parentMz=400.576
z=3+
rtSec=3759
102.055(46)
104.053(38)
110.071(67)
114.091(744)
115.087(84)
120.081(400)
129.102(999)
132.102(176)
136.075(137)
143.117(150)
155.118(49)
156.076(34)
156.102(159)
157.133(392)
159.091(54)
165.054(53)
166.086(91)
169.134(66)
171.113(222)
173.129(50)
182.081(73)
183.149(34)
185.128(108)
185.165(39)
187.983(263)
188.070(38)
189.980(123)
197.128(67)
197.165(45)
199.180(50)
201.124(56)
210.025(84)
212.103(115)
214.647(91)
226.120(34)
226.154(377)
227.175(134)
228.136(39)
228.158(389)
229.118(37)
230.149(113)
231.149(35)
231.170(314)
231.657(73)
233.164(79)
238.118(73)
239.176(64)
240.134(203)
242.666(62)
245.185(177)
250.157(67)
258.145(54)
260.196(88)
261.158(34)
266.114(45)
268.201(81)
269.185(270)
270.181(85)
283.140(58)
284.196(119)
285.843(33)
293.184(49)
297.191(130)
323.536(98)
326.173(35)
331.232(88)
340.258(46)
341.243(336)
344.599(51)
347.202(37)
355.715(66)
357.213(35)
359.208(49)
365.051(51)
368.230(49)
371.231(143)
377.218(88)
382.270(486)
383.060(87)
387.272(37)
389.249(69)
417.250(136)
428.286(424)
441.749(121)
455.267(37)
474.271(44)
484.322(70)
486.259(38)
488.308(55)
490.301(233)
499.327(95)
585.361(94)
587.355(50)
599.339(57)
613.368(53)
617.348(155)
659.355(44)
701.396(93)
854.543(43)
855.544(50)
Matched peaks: y(1) +L at 132.102 | y(3) +KA at 331.232 | y(4) +P at 428.286 | y(4)++ at 214.647 | y(5) +A at 499.327 | y(6) +N at 613.368 | y(7)++ +P at 355.715 | b(2) +TK at 230.149 | b(3) +F at 377.218 | b(4) +L at 490.301 | b(5) +P at 587.355 | b(6) +N at 701.396 | y(1)-H2O at 114.091 | y(2)-H2O at 185.128 | y(7)-NH3++ at 347.202 | b(3)-H2O at 359.208 | immonium F at 120.081
Interpretation: TKFLPNAPKAL
Certainty: very high
Chemical formula: C57H94N14O14
Bonds covered: 8 of 10
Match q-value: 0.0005
Protein match: ATP-dependent RNA helicase DDX1 (DDX1, Q92499)
Protein's organism: Homo sapiens

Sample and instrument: Organism(s): Homo sapiens. Sarkosyl-insoluble filaments, HFIP disassembly, urea, reduction/alkylation, chymotrypsin digestion, STAGE-tip fractionation (5-60% MeCN), nanoLC C18, Q Exactive Plus, DDA top15. Sample conditions: material: prefrontal cortex, sarkosyl-insoluble filament extract; clinical group: FTLD-TDP type C; extract: sarkosyl-insoluble, chymotrypsin digest; fraction: 1. Proteins were digested with chymotrypsin. Measured on Q Exactive Plus (HCD).